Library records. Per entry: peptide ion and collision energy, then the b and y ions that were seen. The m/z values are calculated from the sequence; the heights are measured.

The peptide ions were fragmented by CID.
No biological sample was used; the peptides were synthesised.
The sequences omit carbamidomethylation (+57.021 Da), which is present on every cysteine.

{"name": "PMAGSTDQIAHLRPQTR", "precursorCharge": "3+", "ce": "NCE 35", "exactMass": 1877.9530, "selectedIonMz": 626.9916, "moz": [175.119, 229.101, 251.143, 276.167, 300.138, 329.193, 357.159, 385.735, 404.225, 444.191, 454.265, 489.783, 501.278, 545.239, 546.325, 555.256, 610.355, 611.798, 657.379, 660.266, 667.868, 689.848, 718.392, 738.375, 761.908, 770.463, 788.324, 790.419, 802.404, 825.937, 852.928, 891.457, 901.408, 907.522, 972.445, 978.559, 1091.643, 1109.504], "rel": [1, 5, 1, 1, 3, 1, 1, 1, 1, 1, 2, 4, 1, 2, 2, 1, 8, 2, 1, 2, 4, 1, 5, 1, 6, 1, 1, 29, 2, 100, 1, 22, 1, 1, 6, 1, 1, 1], "ion": ["y1", "b2", "y4^2+", "y2", "b3", "y5^2+", "b4", "y6^2+", "y3", "b5", "y7^2+", "y8^2+", "y4", "b6", "y9^2+", "b11^2+", "y10^2+", "b12^2+", "y5", "b7", "y11^2+", "b13^2+", "y12^2+", "b14^2+", "y13^2+", "y6", "b8", "y14^2+", "b15^2+", "y15^2+", "b16^2+", "y16^2+", "b9", "y7", "b10", "y8", "y9", "b11"]}

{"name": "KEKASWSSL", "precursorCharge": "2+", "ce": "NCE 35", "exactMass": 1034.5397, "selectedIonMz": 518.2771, "moz": [219.134, 229.142, 258.145, 306.166, 365.698, 386.240, 389.708, 409.214, 452.730, 454.230, 457.277, 492.245, 544.309, 579.277, 650.314, 730.388, 778.409, 817.420, 904.452, 907.452], "rel": [66, 13, 12, 19, 5, 34, 2, 27, 100, 9, 21, 21, 25, 13, 13, 53, 46, 72, 17, 94], "ion": ["y2", "b4^2+", "b2", "y3", "b6^2+", "b3", "y7^2+", "b7^2+", "b8^2+", "y8^2+", "b4", "y4", "b5", "y5", "y6", "b6", "y7", "b7", "b8", "y8"]}

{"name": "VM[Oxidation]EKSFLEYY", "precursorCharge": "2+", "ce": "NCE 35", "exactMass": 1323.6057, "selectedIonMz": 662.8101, "moz": [247.111, 296.144, 345.145, 376.154, 426.220, 474.187, 475.237, 490.742, 504.249, 572.273, 587.271, 591.281, 613.276, 734.340, 738.349, 821.372, 851.433, 949.467, 980.476, 1078.509, 1143.539, 1225.545], "rel": [4, 1, 36, 3, 1, 4, 1, 13, 3, 100, 3, 2, 1, 3, 5, 1, 22, 2, 69, 8, 13, 1], "ion": ["b2", "b5^2+", "y2", "b3", "b7^2+", "y3", "y7^2+", "b8^2+", "b4", "b9^2+", "y4", "b5", "y9^2+", "y5", "b6", "y6", "b7", "y7", "b8", "y8", "b9", "y9"]}

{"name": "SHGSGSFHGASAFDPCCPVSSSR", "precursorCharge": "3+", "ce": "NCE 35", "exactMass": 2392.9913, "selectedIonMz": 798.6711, "moz": [225.098, 257.106, 262.151, 268.145, 282.120, 330.640, 349.183, 369.152, 396.687, 399.170, 426.173, 427.681, 436.215, 463.199, 476.702, 506.715, 513.205, 525.229, 535.283, 542.234, 582.742, 615.768, 632.336, 660.274, 673.281, 721.808, 735.311, 792.367, 801.823, 854.354, 867.870, 881.839, 925.391, 930.365, 941.404, 952.398, 979.899, 984.920, 1012.423, 1013.431, 1023.415, 1049.450, 1056.947, 1066.931, 1083.460, 1085.458, 1110.447, 1164.477, 1230.529, 1311.546, 1345.556, 1382.583, 1469.615, 1540.652, 1597.673, 1602.639, 1762.670], "rel": [1, 1, 1, 1, 1, 1, 2, 2, 1, 3, 1, 3, 10, 7, 2, 8, 2, 56, 2, 12, 7, 12, 25, 3, 100, 1, 6, 12, 1, 1, 6, 15, 3, 2, 2, 6, 8, 3, 2, 4, 6, 84, 5, 3, 6, 55, 3, 16, 5, 7, 24, 1, 2, 1, 1, 1, 1], "ion": ["b2", "b6^2+", "y2", "y5^2+", "b3", "b7^2+", "y3", "b4", "y7^2+", "b8^2+", "b5", "b9^2+", "y4", "b10^2+", "y8^2+", "b11^2+", "b6", "y9^2+", "y5", "b12^2+", "y10^2+", "b13^2+", "y6", "b7", "b14^2+", "b15^2+", "y13^2+", "y7", "b16^2+", "b9", "y16^2+", "b17^2+", "b10", "b18^2+", "y17^2+", "y8", "b19^2+", "y18^2+", "b11", "y19^2+", "b20^2+", "y9", "y20^2+", "b21^2+", "b12", "y21^2+", "b22^2+", "y10", "b13", "y11", "b14", "y12", "y13", "y14", "y15", "b16", "b17"]}

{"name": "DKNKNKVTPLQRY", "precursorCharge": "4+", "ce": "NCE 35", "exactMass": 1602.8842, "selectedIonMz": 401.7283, "moz": [182.081, 233.624, 243.473, 244.129, 290.166, 300.659, 310.179, 338.182, 338.692, 342.529, 358.172, 380.224, 389.216, 414.240, 416.247, 422.910, 438.751, 454.261, 464.764, 466.241, 474.944, 486.267, 496.960, 502.798, 513.291, 559.819, 569.833, 579.325, 600.310, 633.862, 676.378, 728.405, 777.425, 827.473, 876.494], "rel": [3, 2, 1, 1, 1, 1, 3, 18, 18, 12, 3, 91, 6, 2, 1, 5, 2, 2, 14, 100, 14, 1, 1, 3, 10, 1, 8, 5, 1, 1, 3, 1, 1, 1, 1], "ion": ["y1", "y3^2+", "b6^3+", "b2", "y4^2+", "b5^2+", "b8^3+", "y2", "y5^2+", "b9^3+", "b3", "b10^3+", "y6^2+", "b7^2+", "y10^3+", "b11^3+", "y7^2+", "y11^3+", "b8^2+", "y3", "b12^3+", "b4", "y12^3+", "y8^2+", "b9^2+", "y9^2+", "b10^2+", "y4", "b5", "b11^2+", "y5", "b6", "y6", "b7", "y7"]}

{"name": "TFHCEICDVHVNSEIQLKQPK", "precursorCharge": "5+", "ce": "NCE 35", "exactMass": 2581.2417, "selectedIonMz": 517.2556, "moz": [147.113, 205.139, 244.166, 247.825, 249.123, 250.663, 285.520, 307.205, 338.131, 357.545, 372.224, 386.182, 394.673, 395.559, 427.777, 428.582, 433.846, 474.268, 474.689, 492.298, 500.319, 532.202, 533.894, 535.814, 545.634, 546.213, 576.908, 581.736, 592.835, 613.403, 636.672, 642.370, 650.266, 657.289, 675.255, 679.686, 710.899, 737.682, 741.462, 756.822, 760.433, 778.716, 780.368, 788.340, 800.338, 812.719, 817.947, 827.739, 854.546, 864.859, 897.962, 921.401, 948.370, 954.504, 983.588, 985.430, 1041.972, 1063.397, 1070.620, 1106.020, 1162.466, 1170.049, 1184.663], "rel": [1, 1, 6, 2, 6, 2, 8, 4, 18, 3, 22, 24, 44, 8, 39, 15, 8, 51, 51, 7, 26, 51, 6, 5, 100, 100, 8, 10, 64, 14, 62, 46, 9, 18, 51, 9, 12, 2, 7, 5, 10, 1, 4, 27, 5, 1, 4, 1, 2, 10, 2, 1, 1, 1, 1, 1, 1, 1, 1, 1, 1, 1, 1], "ion": ["y1", "y5^3+", "y2", "y6^3+", "b2", "y4^2+", "y7^3+", "y5^2+", "b5^2+", "y9^3+", "y3", "b3", "b6^2+", "y10^3+", "y7^2+", "y11^3+", "b10^3+", "y12^3+", "b7^2+", "y8^2+", "y4", "b8^2+", "b13^3+", "y9^2+", "y14^3+", "b4", "b14^3+", "b9^2+", "y10^2+", "y5", "y16^3+", "y11^2+", "b10^2+", "b16^3+", "b5", "y17^3+", "y12^2+", "b18^3+", "y6", "b12^2+", "y13^2+", "y19^3+", "b19^3+", "b6", "b13^2+", "b20^3+", "y14^2+", "y20^3+", "y7", "b14^2+", "y15^2+", "b15^2+", "b7", "y16^2+", "y8", "b16^2+", "b17^2+", "b8", "y9", "b18^2+", "b9", "b19^2+", "y10"]}

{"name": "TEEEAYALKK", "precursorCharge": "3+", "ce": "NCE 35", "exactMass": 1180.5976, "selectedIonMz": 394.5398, "moz": [138.108, 147.113, 194.650, 230.168, 231.098, 275.208, 311.700, 347.218, 360.140, 388.292, 411.740, 459.329, 476.261, 489.183, 518.253, 540.782, 560.220, 622.392, 693.429, 723.283, 794.320, 822.472, 907.404], "rel": [1, 3, 1, 3, 19, 31, 4, 5, 2, 13, 5, 9, 100, 2, 1, 18, 4, 2, 2, 1, 1, 1, 1], "ion": ["y2^2+", "y1", "y3^2+", "y4^2+", "b2", "y2", "y5^2+", "y6^2+", "b3", "y3", "y7^2+", "y4", "y8^2+", "b4", "b9^2+", "y9^2+", "b5", "y5", "y6", "b6", "b7", "y7", "b8"]}

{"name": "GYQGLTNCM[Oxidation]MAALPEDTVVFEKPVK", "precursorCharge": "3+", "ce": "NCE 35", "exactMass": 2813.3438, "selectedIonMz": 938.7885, "moz": [343.234, 349.151, 374.224, 406.172, 423.758, 471.329, 473.292, 519.256, 523.816, 600.372, 620.304, 645.851, 734.347, 747.440, 750.919, 786.438, 821.956, 846.508, 887.476, 894.377, 945.577, 1041.413, 1046.625, 1161.651, 1172.453, 1236.566, 1243.490, 1285.092, 1290.694, 1297.637, 1314.528, 1387.747, 1427.612, 1500.831, 1773.946], "rel": [7, 14, 1, 16, 1, 12, 9, 39, 10, 7, 17, 7, 8, 32, 72, 35, 17, 46, 100, 19, 11, 96, 6, 4, 24, 4, 12, 6, 3, 26, 10, 66, 39, 7, 2], "ion": ["y3", "b3", "y6^2+", "b4", "y7^2+", "y4", "y8^2+", "b5", "y9^2+", "y5", "b6", "y11^2+", "b7", "y6", "y13^2+", "y14^2+", "y15^2+", "y7", "y16^2+", "b8", "y8", "b9", "y9", "y10", "b10", "b22^2+", "b11", "b23^2+", "y11", "y23^2+", "b12", "y12", "b13", "y13", "y16"]}

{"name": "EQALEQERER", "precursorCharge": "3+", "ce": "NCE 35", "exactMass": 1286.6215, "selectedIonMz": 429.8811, "moz": [152.584, 175.119, 258.108, 304.162, 329.146, 423.707, 442.230, 460.263, 480.249, 515.767, 571.272, 579.797, 589.305, 699.331, 717.364, 828.373, 959.490], "rel": [1, 3, 1, 1, 1, 38, 1, 1, 67, 100, 1, 1, 1, 1, 1, 1, 1], "ion": ["y2^2+", "y1", "b2", "y2", "b3", "y6^2+", "b4", "y3", "y7^2+", "y8^2+", "b5", "y9^2+", "y4", "b6", "y5", "b7", "y7"]}

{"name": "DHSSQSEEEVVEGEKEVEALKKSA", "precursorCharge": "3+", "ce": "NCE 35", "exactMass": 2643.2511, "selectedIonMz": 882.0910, "moz": [253.093, 278.112, 305.182, 309.203, 340.125, 386.149, 423.258, 427.157, 433.277, 450.670, 487.779, 515.191, 546.361, 551.827, 555.216, 564.726, 614.260, 616.348, 617.398, 642.248, 644.859, 678.781, 707.292, 709.380, 746.441, 758.914, 771.290, 808.449, 845.509, 900.333, 900.382, 937.491, 949.916, 974.552, 1002.013, 1014.437, 1029.376, 1045.529, 1049.956, 1102.647, 1106.498, 1109.558, 1128.444, 1153.074, 1170.546, 1196.590, 1227.512, 1231.689, 1234.593, 1288.711, 1356.555, 1413.576, 1417.753, 1516.822, 1542.619, 1615.890, 1670.714, 1744.933, 1799.757, 1873.975, 1898.825], "rel": [5, 1, 5, 1, 3, 1, 1, 1, 4, 1, 1, 1, 2, 3, 3, 1, 1, 1, 5, 1, 3, 1, 1, 3, 3, 2, 3, 4, 5, 5, 5, 5, 2, 4, 4, 6, 5, 21, 5, 3, 13, 13, 7, 54, 8, 100, 5, 1, 1, 4, 4, 1, 2, 1, 2, 1, 1, 1, 1, 1, 1], "ion": ["b2", "b5^2+", "y3", "y6^2+", "b3", "b7^2+", "y8^2+", "b4", "y4", "b8^2+", "y9^2+", "b9^2+", "y5", "y10^2+", "b5", "b10^2+", "b11^2+", "y11^2+", "y6", "b6", "y12^2+", "b12^2+", "b13^2+", "y13^2+", "y7", "y14^2+", "b7", "y15^2+", "y8", "b8", "b16^2+", "y17^2+", "b17^2+", "y9", "y18^2+", "b18^2+", "b9", "y19^2+", "b19^2+", "y10", "b20^2+", "y20^2+", "b10", "y21^2+", "b21^2+", "y22^2+", "b11", "y11", "b22^2+", "y12", "b12", "b13", "y13", "y14", "b14", "y15", "b15", "y16", "b16", "y17", "b17"]}

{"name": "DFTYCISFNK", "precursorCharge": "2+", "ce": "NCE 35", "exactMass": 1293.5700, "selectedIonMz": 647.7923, "moz": [261.156, 263.103, 364.150, 408.224, 466.221, 495.256, 516.745, 527.214, 590.279, 608.340, 687.244, 768.371, 800.328, 887.360, 931.434, 1032.482, 1034.429, 1148.472, 1179.550], "rel": [24, 34, 37, 45, 8, 100, 44, 30, 84, 93, 25, 93, 63, 35, 80, 71, 32, 26, 1], "ion": ["y2", "b2", "b3", "y3", "y7^2+", "y4", "y8^2+", "b4", "y9^2+", "y5", "b5", "y6", "b6", "b7", "y7", "y8", "b8", "b9", "y9"]}

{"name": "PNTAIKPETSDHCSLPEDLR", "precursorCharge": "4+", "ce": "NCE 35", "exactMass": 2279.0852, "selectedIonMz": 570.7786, "moz": [175.119, 202.119, 212.103, 266.640, 288.203, 313.151, 313.187, 315.166, 361.713, 371.708, 384.188, 403.230, 414.524, 415.224, 426.235, 431.214, 443.535, 477.217, 484.558, 495.240, 497.272, 520.232, 520.275, 532.273, 551.263, 552.583, 563.769, 577.788, 583.614, 595.281, 621.283, 625.367, 626.628, 629.325, 646.318, 656.655, 664.970, 690.337, 702.665, 715.322, 722.420, 726.333, 728.351, 742.409, 769.849, 779.844, 826.391, 828.370, 829.441, 851.462, 874.917, 892.418, 939.439, 948.960, 952.510, 984.478, 989.472, 1035.002, 1039.542, 1126.531, 1154.569, 1241.558, 1291.628, 1538.690], "rel": [2, 1, 11, 1, 98, 6, 6, 26, 1, 2, 4, 4, 2, 1, 1, 6, 1, 9, 29, 11, 9, 2, 2, 5, 36, 21, 6, 1, 2, 4, 5, 7, 6, 100, 14, 17, 78, 1, 2, 5, 19, 1, 28, 11, 11, 1, 53, 18, 22, 1, 1, 5, 4, 6, 1, 1, 3, 1, 1, 1, 1, 1, 1, 1], "ion": ["y1", "y3^2+", "b2", "y4^2+", "y2", "b3", "b6^2+", "y5^2+", "b7^2+", "y6^2+", "b4", "y3", "y10^3+", "y7^2+", "b8^2+", "b12^3+", "y11^3+", "y12^3+", "b13^3+", "y8^2+", "b5", "y13^3+", "b10^2+", "y4", "b15^3+", "y14^3+", "y9^2+", "b11^2+", "b16^3+", "y15^3+", "y10^2+", "b6", "b17^3+", "y5", "b12^2+", "y17^3+", "b18^3+", "y18^3+", "b19^3+", "y12^2+", "b7", "b13^2+", "y19^3+", "y6", "b14^2+", "y13^2+", "b15^2+", "y14^2+", "y7", "b8", "b16^2+", "y15^2+", "b17^2+", "y16^2+", "b9", "y17^2+", "y8", "y18^2+", "b10", "y9", "b11", "y10", "b12", "b14"]}

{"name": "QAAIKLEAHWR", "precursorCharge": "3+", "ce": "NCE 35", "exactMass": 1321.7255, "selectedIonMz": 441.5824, "moz": [175.119, 181.103, 200.103, 249.632, 256.663, 271.140, 285.151, 313.205, 349.672, 361.198, 377.727, 384.224, 406.214, 413.245, 470.262, 481.775, 498.257, 512.319, 526.804, 562.322, 569.294, 574.814, 597.841, 625.403, 698.337, 754.446, 811.421, 825.483, 939.516, 962.542], "rel": [7, 1, 3, 25, 1, 2, 100, 2, 12, 37, 2, 2, 65, 4, 70, 2, 28, 1, 15, 56, 40, 4, 7, 1, 21, 3, 7, 1, 1, 1], "ion": ["y1", "y2^2+", "b2", "y3^2+", "b5^2+", "b3", "y4^2+", "b6^2+", "y5^2+", "y2", "b7^2+", "b4", "y6^2+", "b8^2+", "y7^2+", "b9^2+", "y3", "b5", "y8^2+", "y9^2+", "y4", "b10^2+", "y10^2+", "b6", "y5", "b7", "y6", "b8", "y7", "b9"]}

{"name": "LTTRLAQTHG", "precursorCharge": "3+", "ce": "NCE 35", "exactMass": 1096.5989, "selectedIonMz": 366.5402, "moz": [107.053, 213.098, 215.139, 221.606, 236.648, 257.124, 293.190, 313.666, 314.146, 316.187, 328.708, 391.717, 392.737, 442.204, 442.241, 472.288, 492.765, 511.791, 513.242, 585.372, 626.326, 656.409, 782.427, 784.468], "rel": [1, 1, 10, 1, 1, 1, 1, 1, 1, 1, 3, 2, 1, 100, 100, 1, 59, 1, 1, 1, 1, 1, 1, 1], "ion": ["y2^2+", "y2", "b2", "y4^2+", "b4^2+", "y5^2+", "b5^2+", "y6^2+", "y3", "b3", "b6^2+", "y7^2+", "b7^2+", "y4", "y8^2+", "b4", "y9^2+", "b9^2+", "y5", "b5", "y6", "b6", "y7", "b7"]}